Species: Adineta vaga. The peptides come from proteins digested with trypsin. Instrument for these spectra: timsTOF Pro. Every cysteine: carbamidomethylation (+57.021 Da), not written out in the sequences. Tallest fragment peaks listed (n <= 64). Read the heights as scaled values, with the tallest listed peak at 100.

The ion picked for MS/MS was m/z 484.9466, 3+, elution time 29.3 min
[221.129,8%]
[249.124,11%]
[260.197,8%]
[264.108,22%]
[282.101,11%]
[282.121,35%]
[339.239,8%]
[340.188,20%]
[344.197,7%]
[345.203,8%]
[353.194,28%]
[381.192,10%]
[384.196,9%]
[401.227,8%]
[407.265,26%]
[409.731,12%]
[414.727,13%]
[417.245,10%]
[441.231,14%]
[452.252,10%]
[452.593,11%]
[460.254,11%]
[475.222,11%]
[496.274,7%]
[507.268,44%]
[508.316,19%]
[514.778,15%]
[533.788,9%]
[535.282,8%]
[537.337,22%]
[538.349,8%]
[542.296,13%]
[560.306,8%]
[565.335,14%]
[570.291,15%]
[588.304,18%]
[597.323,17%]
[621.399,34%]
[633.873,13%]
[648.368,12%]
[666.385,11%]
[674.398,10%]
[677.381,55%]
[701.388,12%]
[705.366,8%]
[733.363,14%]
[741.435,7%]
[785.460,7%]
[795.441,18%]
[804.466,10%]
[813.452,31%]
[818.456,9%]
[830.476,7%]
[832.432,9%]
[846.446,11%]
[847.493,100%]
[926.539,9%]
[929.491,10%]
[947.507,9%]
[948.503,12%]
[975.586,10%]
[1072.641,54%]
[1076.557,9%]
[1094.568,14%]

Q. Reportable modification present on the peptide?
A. No, none to report.

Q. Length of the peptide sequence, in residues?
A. The peptide has 13 residues.

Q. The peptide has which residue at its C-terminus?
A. It is lysine (K).

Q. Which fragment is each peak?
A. 260.197 (y2); 407.265 (y3); 508.316 (y4); 621.399 (y5); 847.493 (y7); 975.586 (y8); 1072.641 (y9); 633.873 (y11^2); 677.381 (y12^2); 381.192 (b4); 832.432 (b8); 597.323 (b11^2); 830.476 (y7-17); 514.778 (b10-18^2); 353.194 (a4); 264.108 (int SGH-18); 282.121 (int SGH); 340.188 (int PEI); 452.252 (int PKPE); 565.335 (int PKPEI); 588.304 (int PEITF); 666.385 (int PKPEIT); 701.388 (int PEITFL)

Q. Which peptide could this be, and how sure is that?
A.
1) VSGHPKPEITFLK [0.99]

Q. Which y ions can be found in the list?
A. y2, y3, y4, y5, y7, y8, y9, y11 and y12.

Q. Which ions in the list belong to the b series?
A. b4, b8 and b11.

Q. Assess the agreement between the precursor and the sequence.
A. The calculated m/z comes out at 484.9452, for an error of +3.0 ppm.

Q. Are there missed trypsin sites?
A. There are none.